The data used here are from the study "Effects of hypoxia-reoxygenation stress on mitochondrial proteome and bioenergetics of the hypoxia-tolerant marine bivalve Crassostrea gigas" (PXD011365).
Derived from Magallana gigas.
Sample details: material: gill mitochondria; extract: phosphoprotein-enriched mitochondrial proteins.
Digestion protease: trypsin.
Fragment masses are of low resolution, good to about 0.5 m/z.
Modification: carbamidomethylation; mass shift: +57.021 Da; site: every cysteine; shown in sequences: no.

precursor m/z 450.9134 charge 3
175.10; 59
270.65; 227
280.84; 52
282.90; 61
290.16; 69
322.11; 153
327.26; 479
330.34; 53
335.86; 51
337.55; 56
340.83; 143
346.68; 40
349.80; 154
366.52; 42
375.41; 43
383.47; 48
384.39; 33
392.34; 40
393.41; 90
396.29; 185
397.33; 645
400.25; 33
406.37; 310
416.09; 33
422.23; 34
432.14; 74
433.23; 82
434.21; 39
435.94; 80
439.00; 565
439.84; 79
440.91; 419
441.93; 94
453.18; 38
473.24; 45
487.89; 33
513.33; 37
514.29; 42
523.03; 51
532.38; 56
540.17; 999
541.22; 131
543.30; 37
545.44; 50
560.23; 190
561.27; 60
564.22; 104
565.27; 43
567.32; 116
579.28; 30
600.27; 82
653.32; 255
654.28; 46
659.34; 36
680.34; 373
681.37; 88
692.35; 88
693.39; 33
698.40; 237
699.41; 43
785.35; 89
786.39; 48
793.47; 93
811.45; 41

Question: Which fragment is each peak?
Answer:
175.10	y1
290.16	y2
453.18	y3
540.17	y4
270.65	y4(2+)
653.32	y5
327.26	y5(2+)
433.23	y7(2+)
698.40	b6
349.80	b6(2+)
811.45	b7
406.37	b7(2+)
567.32	b5-H2O
680.34	b6-H2O
340.83	b6-H2O(2+)
793.47	b7-H2O
397.33	b7-H2O(2+)
440.91	b8-H2O(2+)
541.22	y4 isotope
654.28	y5 isotope
681.37	b6-H2O isotope
699.41	b6 isotope

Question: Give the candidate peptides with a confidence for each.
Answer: EIKDVLISYDR
Chance of being right: 99%

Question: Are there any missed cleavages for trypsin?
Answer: 1 (after K3).

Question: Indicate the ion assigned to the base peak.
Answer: The peak at m/z 540.17 is assigned to y4, which represents the last 4 residues (SYDR), charge 1+.